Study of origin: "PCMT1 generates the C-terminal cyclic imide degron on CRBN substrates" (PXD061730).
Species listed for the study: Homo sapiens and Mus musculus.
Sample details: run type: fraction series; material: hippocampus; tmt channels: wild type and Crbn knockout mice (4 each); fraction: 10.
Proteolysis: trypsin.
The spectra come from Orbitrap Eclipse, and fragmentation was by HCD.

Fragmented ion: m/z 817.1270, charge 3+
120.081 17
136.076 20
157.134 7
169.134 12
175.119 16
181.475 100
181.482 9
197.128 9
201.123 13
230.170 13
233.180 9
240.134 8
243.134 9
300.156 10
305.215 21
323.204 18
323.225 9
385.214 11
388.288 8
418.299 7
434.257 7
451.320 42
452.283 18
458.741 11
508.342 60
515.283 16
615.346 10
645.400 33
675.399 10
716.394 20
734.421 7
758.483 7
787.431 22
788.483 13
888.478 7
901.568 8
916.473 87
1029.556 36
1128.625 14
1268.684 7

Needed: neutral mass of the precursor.
A neutral mass of 2448.359 Da follows from (m/z − 1.00728) × 3.

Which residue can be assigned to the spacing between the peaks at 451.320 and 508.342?
With a residue mass of 57.021, glycine (G) matches the gap of 57.022.

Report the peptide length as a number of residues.
Length: 16 residues.

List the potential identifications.
(+304.21)-FYTAEIVSALEYLHGK(+304.21) (prob. 0.99)

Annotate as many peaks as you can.
* 120.081 = immonium F
* 136.076 = immonium Y
* 243.134 = int. EI
* 305.215 = cleaved tag
* 323.204 = y3 2+
* 451.320 = y1
* 452.283 = b1
* 508.342 = y2
* 615.346 = b2
* 645.400 = y3
* 716.394 = b3
* 758.483 = y4
* 787.431 = b4
* 888.478 = a5
* 916.473 = b5
* 1029.556 = b6
* 1128.625 = b7
* 1268.684 = b9-H2O

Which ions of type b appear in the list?
b1, b2, b3, b4, b5, b6 and b7.

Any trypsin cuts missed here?
Zero missed sites.

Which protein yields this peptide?
3-phosphoinositide-dependent protein kinase 1 (PDPK1, O15530, Homo sapiens), residues 184 to 199; the same sequence is also encoded elsewhere (other genes: 3).

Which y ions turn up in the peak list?
y1, y2, y3 and y4.